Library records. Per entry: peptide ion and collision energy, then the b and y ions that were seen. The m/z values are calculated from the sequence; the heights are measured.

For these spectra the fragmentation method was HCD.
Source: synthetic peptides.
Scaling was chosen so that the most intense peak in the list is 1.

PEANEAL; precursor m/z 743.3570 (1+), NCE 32
132.102 0.060 y1
203.139 0.030 y2
227.103 1.000 b2
298.140 0.980 b3
332.182 0.050 y3
412.183 0.700 b4
517.262 0.040 y5
541.225 0.770 b5
612.262 0.430 b6

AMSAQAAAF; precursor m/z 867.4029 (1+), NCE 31
203.085 0.392 b2
237.123 0.270 y2
290.117 0.703 b3
361.154 0.743 b4
489.213 0.648 b5
507.256 0.203 y5
560.250 1.000 b6
631.287 0.852 b7
702.324 0.230 b8

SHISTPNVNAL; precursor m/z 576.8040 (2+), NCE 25
132.102 0.070 y1
203.139 0.250 y2
225.098 0.130 b2
312.161 0.020 b6^2
317.182 0.140 y3
338.182 0.120 b3
369.182 0.100 b7^2
416.250 0.030 y4
418.717 0.400 b8^2
425.214 0.120 b4
475.738 0.410 b9^2
511.257 1.000 b10^2
526.262 0.270 b5
623.315 0.010 b6
627.346 0.110 y6
737.358 0.530 b7
836.426 0.520 b8
950.469 0.320 b9
1021.506 0.140 b10

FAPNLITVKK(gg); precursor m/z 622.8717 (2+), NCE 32
219.113 0.140 b2
261.156 0.230 y1
389.251 0.490 y2
430.208 0.020 b4
488.319 0.230 y3
513.819 1.000 y8^2
543.293 0.050 b5
549.338 0.050 y9^2
589.367 0.950 y4
702.451 0.750 y5
815.535 0.460 y6
929.578 0.360 y7
1026.631 0.310 y8
1097.668 0.020 y9

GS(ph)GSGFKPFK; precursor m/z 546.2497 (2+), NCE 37
147.113 0.460 y1
294.181 0.320 y2
333.702 0.010 y5^2
362.213 0.030 y6^2
391.234 1.000 y3
405.729 0.050 y7^2
434.240 0.020 y8^2
519.329 0.180 y4
666.397 0.070 y5
723.419 0.230 y6
810.451 0.200 y7
867.472 0.020 y8

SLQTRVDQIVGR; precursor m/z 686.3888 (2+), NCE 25
175.119 0.140 y1
201.123 0.040 b2
232.140 0.050 y2
329.182 0.050 b3
331.209 0.050 y3
521.288 0.060 b9^2
570.822 0.050 b10^2
572.352 1.000 y5
586.331 0.090 b5
786.447 0.090 y7
800.426 0.990 b7
928.485 0.110 b8
1041.569 0.090 b9
1140.637 0.110 b10
1197.659 0.110 b11

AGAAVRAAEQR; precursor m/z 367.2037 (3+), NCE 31
129.066 0.130 b2
175.119 0.110 y1
200.103 0.060 b3
303.178 0.220 y2
365.701 0.030 y6^2
415.236 0.140 y7^2
432.220 0.020 y3
450.754 0.350 y8^2
486.273 0.390 y9^2
503.257 0.030 y4
514.783 1.000 y10^2
574.294 0.080 y5
597.347 0.020 b7
797.426 0.020 b9

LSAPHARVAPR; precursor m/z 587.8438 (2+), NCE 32
175.119 1.000 y1
201.123 0.242 b2
272.172 0.339 y2
343.209 0.129 y3
442.277 0.226 y4
452.262 0.952 b9^2
487.786 0.452 y9^2
506.272 0.048 b5
531.302 0.258 y10^2
733.410 0.113 b7
832.479 0.097 b8
903.516 0.548 b9
1000.569 0.177 b10